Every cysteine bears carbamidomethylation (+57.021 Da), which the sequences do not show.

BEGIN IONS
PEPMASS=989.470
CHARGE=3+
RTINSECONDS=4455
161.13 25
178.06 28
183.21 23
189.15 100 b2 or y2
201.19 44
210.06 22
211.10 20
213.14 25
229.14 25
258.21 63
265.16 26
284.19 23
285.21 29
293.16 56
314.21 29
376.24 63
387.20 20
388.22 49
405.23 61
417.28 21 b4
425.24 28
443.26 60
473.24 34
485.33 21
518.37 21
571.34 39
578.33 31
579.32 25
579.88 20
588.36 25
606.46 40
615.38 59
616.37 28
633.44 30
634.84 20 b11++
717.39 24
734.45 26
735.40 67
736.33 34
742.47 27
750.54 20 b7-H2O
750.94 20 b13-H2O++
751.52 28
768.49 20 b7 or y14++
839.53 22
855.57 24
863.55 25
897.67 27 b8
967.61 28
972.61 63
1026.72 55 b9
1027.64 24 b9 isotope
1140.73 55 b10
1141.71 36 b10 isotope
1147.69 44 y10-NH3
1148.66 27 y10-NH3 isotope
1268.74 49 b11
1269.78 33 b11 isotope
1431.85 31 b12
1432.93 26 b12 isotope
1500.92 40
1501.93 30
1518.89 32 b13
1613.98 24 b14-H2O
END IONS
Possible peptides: {"TSIDLTHEENQYSIGNLKPDTEYEVA": "high"}
Elemental formula: C128H196N32O49
Monoisotopic mass: 2965.3829 Da
Intensity explained: 30%
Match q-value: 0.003
Cleavage: one end was not made by the enzyme

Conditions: The protease used was trypsin. Fragmentation was carried out by HCD. Fragment masses are of low resolution, good to about 0.5 m/z.